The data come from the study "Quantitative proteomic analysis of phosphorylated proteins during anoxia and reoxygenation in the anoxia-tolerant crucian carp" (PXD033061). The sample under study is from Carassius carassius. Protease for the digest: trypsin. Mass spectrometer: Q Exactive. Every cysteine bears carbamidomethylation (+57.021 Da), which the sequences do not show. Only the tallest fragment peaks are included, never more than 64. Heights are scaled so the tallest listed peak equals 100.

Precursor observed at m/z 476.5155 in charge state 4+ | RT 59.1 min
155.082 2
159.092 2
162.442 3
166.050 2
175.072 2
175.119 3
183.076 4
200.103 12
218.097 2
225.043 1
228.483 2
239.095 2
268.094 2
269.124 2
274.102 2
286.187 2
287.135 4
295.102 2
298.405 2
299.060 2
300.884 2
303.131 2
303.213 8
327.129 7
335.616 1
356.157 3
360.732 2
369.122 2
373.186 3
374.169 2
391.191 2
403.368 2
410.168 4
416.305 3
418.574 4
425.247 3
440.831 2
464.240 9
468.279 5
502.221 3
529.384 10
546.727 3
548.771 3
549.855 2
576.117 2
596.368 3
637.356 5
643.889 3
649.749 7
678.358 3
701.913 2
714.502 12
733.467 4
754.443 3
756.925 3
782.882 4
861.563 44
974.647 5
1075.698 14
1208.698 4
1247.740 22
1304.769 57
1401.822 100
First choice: AQSSQPGGDTIFGKIIRK (0.99)
Elemental formula: C83H139N25O26 | Calculated mass: 1902.0323 Da | Intensity explained: 75% | Backbone bonds with an ion: 13 of 17
Fragment annotation: 303.213 is y_2 +RK, 416.305 is y_3 +I, 529.384 is y_4 +I, 714.502 is y_6 +GK, 861.563 is y_7 +F, 974.647 is y_8 +I, 1075.698 is y_9 +T, 1247.740 is y_11 +GD, 1304.769 is y_12 +G, 1401.822 is y_13 +P, 200.103 is b_2 +AQ, 287.135 is b_3 +S, 374.169 is b_4 +S, 502.221 is b_5 +Q, 286.187 is y_2-NH3, 643.889 is y_12-H2O²⁺, 756.925 is y_14-NH3²⁺, 183.076 is b_2-NH3, 269.124 is b_3-H2O, 356.157 is b_4-H2O, 155.082 is int(PG), 175.072 is int(SS), 274.102 is int(GDT), 303.131 is int(QSS), 327.129 is int(PGGD)